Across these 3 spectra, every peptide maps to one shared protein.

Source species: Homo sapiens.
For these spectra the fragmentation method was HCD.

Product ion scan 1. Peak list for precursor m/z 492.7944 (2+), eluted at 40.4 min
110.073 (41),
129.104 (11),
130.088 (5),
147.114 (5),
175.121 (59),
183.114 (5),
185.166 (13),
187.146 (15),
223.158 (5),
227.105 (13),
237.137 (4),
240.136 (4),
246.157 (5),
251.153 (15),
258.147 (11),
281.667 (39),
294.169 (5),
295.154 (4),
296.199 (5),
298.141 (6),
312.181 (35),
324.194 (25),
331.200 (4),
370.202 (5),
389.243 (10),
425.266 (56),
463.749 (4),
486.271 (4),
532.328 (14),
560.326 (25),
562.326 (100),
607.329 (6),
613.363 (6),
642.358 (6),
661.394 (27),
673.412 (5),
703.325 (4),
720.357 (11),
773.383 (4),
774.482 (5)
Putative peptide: (pyro)-QVLVHLHR, probability 99%
Assigned peaks:
imm H: 110.073
y1: 175.121
a2: 183.114
internal HL-CO: 223.158
internal VH: 237.137
internal HL: 251.153
y4(2+): 281.667
y2-H2O: 294.169
y2-NH3: 295.154
a3: 296.199
y2: 312.181
b3: 324.194
y5(2+): 331.200
y3: 425.266
a5: 532.328
b5: 560.326
y4: 562.326
y5: 661.394
b6: 673.412
y6: 774.482

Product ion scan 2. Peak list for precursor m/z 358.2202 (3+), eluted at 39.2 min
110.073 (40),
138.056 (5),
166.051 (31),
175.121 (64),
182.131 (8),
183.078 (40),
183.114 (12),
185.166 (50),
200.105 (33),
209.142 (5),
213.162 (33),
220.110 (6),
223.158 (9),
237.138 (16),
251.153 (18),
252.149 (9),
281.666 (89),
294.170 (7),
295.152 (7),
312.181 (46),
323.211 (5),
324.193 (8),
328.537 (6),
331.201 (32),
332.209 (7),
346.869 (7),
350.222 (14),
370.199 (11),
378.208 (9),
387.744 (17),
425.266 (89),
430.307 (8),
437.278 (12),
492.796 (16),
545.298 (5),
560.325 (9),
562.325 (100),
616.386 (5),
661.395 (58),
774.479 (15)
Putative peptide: AQVLVHLHR, probability 99%
Assigned peaks:
imm H: 110.073
y1: 175.121
b2-NH3: 183.078
internal VL-CO: 185.166
b2: 200.105
internal VH-CO: 209.142
internal VL: 213.162
internal HL-CO: 223.158
internal VH: 237.138
internal HL: 251.153
y4(2+): 281.666
y2-H2O: 294.170
y2-NH3: 295.152
y2: 312.181
y5(2+): 331.201
internal LVH: 350.222
y6(2+): 387.744
y3: 425.266
y7(2+): 437.278
y8-NH3(2+): 492.796
y4-NH3: 545.298
y4: 562.325
y5: 661.395
y6: 774.479

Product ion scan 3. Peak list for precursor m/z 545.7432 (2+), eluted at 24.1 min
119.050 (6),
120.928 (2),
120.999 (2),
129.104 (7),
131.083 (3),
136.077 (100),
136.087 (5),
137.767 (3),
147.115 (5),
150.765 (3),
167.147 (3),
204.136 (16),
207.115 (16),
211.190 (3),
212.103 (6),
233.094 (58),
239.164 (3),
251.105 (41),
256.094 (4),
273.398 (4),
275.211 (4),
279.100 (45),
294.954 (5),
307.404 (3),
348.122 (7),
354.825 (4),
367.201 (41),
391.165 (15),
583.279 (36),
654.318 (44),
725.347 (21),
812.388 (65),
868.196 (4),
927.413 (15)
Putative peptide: YDSAASEYGK, probability 99%
Assigned peaks:
y1-H2O: 129.104
imm Y: 136.077
y1: 147.115
y2: 204.136
a2: 251.105
b2: 279.100
b3-H2O: 348.122
y3: 367.201
y5: 583.279
y6: 654.318
y7: 725.347
y8: 812.388
y9: 927.413

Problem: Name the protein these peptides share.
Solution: Gamma-soluble NSF attachment protein (NAPG, Q99747).

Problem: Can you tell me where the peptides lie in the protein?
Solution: YDSAASEYGK (31-40), AQVLVHLHR (199-207), QVLVHLHR (200-207).

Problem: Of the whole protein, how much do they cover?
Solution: 19 of 312 residues covered (6%).